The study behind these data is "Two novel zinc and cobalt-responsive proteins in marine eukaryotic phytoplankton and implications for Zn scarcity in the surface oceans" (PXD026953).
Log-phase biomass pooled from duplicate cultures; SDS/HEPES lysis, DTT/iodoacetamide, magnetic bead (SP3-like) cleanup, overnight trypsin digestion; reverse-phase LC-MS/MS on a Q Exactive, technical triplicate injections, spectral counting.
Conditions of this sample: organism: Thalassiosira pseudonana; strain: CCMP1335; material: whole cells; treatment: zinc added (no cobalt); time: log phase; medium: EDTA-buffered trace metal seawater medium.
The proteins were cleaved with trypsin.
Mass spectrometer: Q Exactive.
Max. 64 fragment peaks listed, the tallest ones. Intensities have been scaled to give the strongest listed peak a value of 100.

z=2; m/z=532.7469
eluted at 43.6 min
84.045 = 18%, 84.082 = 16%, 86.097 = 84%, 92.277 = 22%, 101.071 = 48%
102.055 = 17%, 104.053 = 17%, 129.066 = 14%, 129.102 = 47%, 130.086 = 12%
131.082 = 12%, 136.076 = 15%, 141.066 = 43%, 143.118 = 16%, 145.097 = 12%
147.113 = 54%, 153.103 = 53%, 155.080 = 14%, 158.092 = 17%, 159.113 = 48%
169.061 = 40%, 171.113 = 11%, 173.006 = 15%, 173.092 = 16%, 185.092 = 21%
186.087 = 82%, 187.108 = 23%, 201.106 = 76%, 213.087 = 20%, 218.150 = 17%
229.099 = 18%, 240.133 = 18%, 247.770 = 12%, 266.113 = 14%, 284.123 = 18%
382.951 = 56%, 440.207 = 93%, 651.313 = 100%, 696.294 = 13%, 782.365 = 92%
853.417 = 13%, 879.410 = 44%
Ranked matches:
1) ANPMGGSTMAK 99%
Molecular formula: C42H73N13O15S2; Mass error: +0.2 ppm; Share of listed intensity explained: 47%; Bond coverage: 4 of 10; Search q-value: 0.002
Interpreted peaks: 84.08 (immonium K-NH3) | 104.05 (immonium M) | 129.10 (y1-H2O) | 130.09 (y1-NH3) | 147.11 (y1) | 158.09 (a2) | 169.06 (b2-NH3) | 186.09 (b2) | 201.11 (int PM-CO) | 218.15 (y2) | 229.10 (int PM) | 266.11 (b3-NH3) | 440.21 (y9++) | 651.31 (y7) | 879.41 (y9)